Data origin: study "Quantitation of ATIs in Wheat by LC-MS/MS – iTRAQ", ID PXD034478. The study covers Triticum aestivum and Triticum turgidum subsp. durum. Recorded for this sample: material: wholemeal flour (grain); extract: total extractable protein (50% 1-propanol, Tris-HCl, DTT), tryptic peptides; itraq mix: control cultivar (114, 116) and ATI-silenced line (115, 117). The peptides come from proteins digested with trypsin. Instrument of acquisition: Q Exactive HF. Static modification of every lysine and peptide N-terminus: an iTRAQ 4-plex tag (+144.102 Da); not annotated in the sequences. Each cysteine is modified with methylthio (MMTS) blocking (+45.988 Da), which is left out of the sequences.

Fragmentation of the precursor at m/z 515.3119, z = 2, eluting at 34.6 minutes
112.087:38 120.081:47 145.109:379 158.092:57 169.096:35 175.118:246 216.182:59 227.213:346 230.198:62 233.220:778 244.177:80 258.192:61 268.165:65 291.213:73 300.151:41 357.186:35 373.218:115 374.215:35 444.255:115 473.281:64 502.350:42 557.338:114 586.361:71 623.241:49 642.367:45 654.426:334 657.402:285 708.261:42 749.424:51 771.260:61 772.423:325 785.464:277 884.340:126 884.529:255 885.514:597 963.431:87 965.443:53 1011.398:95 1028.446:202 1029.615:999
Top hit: LDALVAGAR
Match probability: 99%
PTMs: only the fixed ones
Chemical formula: C42[13C]3H80N13[15N]O13
Mass error: -0.8 ppm
Bonds covered: 6 of 8
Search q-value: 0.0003
Taxon: Triticum aestivum
Order not shown by the fragments: A6-A8
Ions assigned: y1 at 175.118, y4 at 374.215, y5 at 473.281, y6 at 586.361, y7 at 657.402, y8 at 772.423, b1 at 258.192, b2 at 373.218, b3 at 444.255, b4 at 557.338, y1-NH3 at 158.092, y4-NH3 at 357.186, a1 at 230.198, precursor at 1029.615, DAL internal at 300.151, immonium R-NH3 at 112.087, tag ion at 145.109